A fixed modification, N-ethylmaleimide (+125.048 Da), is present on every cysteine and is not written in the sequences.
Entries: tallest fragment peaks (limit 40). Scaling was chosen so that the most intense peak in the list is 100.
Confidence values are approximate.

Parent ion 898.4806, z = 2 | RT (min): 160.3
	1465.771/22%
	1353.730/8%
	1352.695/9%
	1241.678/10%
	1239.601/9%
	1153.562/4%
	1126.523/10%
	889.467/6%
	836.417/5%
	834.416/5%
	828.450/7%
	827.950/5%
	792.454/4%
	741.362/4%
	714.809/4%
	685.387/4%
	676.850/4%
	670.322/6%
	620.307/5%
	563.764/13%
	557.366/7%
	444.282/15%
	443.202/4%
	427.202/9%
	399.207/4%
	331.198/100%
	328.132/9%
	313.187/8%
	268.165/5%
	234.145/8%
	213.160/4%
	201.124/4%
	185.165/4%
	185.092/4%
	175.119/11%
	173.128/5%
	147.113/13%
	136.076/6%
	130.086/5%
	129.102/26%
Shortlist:
#1 CVVKDAQQEILLPSK (0.99)
Modifications: only the fixed ones; Elemental formula: C79H134N20O25S; Backbone bonds with an ion: 11 of 14; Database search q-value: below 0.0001; Protein's organism: Drosophila melanogaster; Precursor neutral mass: 1794.947 Da; Order not shown by the fragments: C1-V2, Q7-E9
Peaks accounted for:
	1465.771/22% "b12"
	1353.730/8% "unassigned"
	1352.695/9% "b11"
	1241.678/10% "y11"
	1239.601/9% "b10"
	1153.562/4% "unassigned"
	1126.523/10% "b9"
	889.467/6% "unassigned"
	836.417/5% "unassigned"
	834.416/5% "unassigned"
	828.450/7% "unassigned"
	827.950/5% "unassigned"
	792.454/4% "unassigned"
	741.362/4% "b6"
	714.809/4% "unassigned"
	685.387/4% "y12 2+"
	676.850/4% "b11 2+"
	670.322/6% "b5"
	620.307/5% "b10 2+"
	563.764/13% "b9 2+"
	557.366/7% "y5"
	444.282/15% "y4"
	443.202/4% "unassigned"
	427.202/9% "b3"
	399.207/4% "a3"
	331.198/100% "y3"
	328.132/9% "b2"
	313.187/8% "y3-H2O"
	268.165/5% "unassigned"
	234.145/8% "y2"
	213.160/4% "unassigned"
	201.124/4% "unassigned"
	185.165/4% "unassigned"
	185.092/4% "PS internal"
	175.119/11% "unassigned"
	173.128/5% "unassigned"
	147.113/13% "y1"
	136.076/6% "unassigned"
	130.086/5% "y1-NH3"
	129.102/26% "y1-H2O"

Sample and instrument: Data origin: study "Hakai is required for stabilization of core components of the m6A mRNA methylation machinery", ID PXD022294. Species sampled: Drosophila melanogaster. Conditions of this sample: strain: S2R+; material: cells; genotype: control knockdown (lacZ dsRNA). Proteolysis: trypsin. MS2 spectra: HCD, acquired on Q Exactive Plus.